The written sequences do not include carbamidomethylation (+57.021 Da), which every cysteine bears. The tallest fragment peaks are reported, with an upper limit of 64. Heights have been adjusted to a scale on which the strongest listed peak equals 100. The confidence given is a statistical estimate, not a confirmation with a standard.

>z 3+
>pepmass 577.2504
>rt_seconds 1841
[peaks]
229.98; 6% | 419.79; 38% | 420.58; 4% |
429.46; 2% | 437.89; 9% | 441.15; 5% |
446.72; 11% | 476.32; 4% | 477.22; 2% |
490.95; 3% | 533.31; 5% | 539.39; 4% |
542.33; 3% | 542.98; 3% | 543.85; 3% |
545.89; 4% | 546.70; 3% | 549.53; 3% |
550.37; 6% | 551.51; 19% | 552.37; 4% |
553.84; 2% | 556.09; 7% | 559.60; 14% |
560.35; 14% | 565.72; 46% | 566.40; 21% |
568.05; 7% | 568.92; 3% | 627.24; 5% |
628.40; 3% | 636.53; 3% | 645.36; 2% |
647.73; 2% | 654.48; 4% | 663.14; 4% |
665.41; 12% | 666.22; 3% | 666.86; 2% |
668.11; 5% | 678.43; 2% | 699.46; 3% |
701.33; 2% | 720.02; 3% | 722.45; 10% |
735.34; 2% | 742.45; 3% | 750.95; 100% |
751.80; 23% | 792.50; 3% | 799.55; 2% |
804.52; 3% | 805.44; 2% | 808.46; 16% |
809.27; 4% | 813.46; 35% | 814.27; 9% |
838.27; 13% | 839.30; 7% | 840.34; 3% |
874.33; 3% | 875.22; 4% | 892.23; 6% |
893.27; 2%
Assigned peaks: y12(2+) 750.95 | y6(2+) 419.79 | y13(2+) 808.46 | y6 838.27 | y10(2+) 665.41 | b8(2+) 446.72 | y11(2+) 722.45 | y6 13C 839.30 | b2 229.98 | b8 892.23 | y3 441.15 | y4 627.24 | y4 13C 628.40 | b8 13C 893.27
Assignment: NDGNYRGDPNWFM(ox)K (99%)
Modified residues: oxidation on M13 | Molecular formula: C75H104N22O24S | Share of listed intensity explained: 42% | Backbone bonds with an ion: 7 of 13 | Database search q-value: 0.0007 | From protein: Transgelin (Tagln, P37804) | Location: 141-154 | Taxon: Mus musculus | Observed mass: 1728.729 Da | Residues the ladder does not order: Y5-D8, P9-N10, F12-K14

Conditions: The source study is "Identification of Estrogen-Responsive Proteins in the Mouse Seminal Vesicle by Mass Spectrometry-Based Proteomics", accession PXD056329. The origin of the sample is Mus musculus. The sample: strain: CD-1; material: seminal vesicle; health: orchidectomized; treatment: vehicle (corn oil); time: 5 days daily injection, 24 h after last dose. Protein digestion was performed with trypsin. Acquired on LTQ Orbitrap Velos. Fragment masses are of low resolution, good to about 0.5 m/z.